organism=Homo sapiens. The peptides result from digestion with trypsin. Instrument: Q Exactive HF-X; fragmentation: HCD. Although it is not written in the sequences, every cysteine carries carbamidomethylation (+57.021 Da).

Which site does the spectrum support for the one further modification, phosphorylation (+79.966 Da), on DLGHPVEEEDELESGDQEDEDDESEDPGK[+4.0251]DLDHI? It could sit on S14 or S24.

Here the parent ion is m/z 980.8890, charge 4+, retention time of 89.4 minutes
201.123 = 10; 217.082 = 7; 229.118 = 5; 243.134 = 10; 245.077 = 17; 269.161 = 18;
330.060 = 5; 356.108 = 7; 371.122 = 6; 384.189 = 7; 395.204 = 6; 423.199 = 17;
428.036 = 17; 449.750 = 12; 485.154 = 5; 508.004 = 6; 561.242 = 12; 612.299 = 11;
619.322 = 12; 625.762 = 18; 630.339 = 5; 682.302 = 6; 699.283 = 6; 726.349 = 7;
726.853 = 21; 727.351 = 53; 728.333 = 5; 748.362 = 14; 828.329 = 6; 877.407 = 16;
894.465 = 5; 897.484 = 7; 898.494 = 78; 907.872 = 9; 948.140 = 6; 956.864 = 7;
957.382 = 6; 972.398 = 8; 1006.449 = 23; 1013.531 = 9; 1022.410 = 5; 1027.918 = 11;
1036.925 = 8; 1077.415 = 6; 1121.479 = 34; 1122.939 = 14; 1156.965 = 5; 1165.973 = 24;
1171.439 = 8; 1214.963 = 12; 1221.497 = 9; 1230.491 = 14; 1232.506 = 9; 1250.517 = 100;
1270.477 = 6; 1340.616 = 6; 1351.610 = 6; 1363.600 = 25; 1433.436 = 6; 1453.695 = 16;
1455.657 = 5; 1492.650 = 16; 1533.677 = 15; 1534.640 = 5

The modification resides on S24; written in full, DLGHPVEEEDELESGDQEDEDDES[+79.9663]EDPGK[+4.0251]DLDHI. S24 accounts for y16^2 at 956.864 and y20^2 at 1171.439, which S14 cannot do.

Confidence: 99%
Ion assignments: a2 at 201.12 | int(ES) at 217.08 | b2 at 229.12 | int(EL) at 243.13 | int(ED) at 245.08 | y2 at 269.16 | y3 at 384.19 | a4 at 395.20 | b4 at 423.20 | y8^2 at 449.75 | b10^2 at 561.24 | y5 at 612.30 | b6 at 619.32 | b11^2 at 625.76 | int(PGK[+4.0251]DLD) at 630.34 | b12^2 at 682.30 | int(PVEEED) at 699.28 | y13-98^2 at 728.33 | b7 at 748.36 | b8 at 877.41 | y8 at 898.49 | y16-98^2 at 907.87 | y16^2 at 956.86 | y17-98^2 at 972.40 | b9 at 1006.45 | b10 at 1121.48 | y21-98^2 at 1165.97 | y20^2 at 1171.44 | y21^2 at 1214.96 | y22-98^2 at 1230.49 | b11-18 at 1232.51 | b11 at 1250.52 | y22-18^2 at 1270.48 | y12-98 at 1340.62 | b12 at 1363.60 | y13-98 at 1455.66 | b13 at 1492.65